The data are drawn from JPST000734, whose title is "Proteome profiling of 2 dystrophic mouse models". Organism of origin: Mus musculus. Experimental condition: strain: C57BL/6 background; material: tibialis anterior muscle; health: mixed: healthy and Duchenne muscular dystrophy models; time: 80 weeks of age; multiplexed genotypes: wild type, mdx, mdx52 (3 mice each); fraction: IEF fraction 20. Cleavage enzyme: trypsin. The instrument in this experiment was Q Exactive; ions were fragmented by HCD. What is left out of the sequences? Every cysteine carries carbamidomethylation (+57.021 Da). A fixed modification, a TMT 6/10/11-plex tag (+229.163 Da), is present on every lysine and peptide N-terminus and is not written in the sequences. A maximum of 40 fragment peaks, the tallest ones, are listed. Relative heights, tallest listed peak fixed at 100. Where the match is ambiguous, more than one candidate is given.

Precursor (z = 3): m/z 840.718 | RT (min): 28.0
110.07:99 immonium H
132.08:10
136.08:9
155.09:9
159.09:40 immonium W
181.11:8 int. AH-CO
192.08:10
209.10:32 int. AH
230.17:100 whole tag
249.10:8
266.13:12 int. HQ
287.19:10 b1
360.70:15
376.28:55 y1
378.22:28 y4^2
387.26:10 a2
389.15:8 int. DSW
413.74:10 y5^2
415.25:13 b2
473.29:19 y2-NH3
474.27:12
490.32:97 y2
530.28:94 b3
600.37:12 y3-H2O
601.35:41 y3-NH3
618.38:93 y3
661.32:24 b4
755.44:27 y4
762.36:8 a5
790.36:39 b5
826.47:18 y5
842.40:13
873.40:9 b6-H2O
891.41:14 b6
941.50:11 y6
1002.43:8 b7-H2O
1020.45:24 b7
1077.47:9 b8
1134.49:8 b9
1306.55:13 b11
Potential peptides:
#1 GQDMETEGGGDSWDAHQNK 0.99
Modified residues: only the fixed ones
Elemental formula: C98[13C]8H160N28[15N]2O39S
Theoretical neutral mass: 2519.1389 Da
Share of listed intensity explained: 92%
Bonds covered: 16 of 18
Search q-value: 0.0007
Source protein: Transmembrane p24 trafficking protein 2 (Tmed2, Q8BPI2)
Protein positions: 22-40
Species: Mus musculus
Precursor neutral mass: 2519.132 Da
Order taken from the database: G10-D11, S12-W13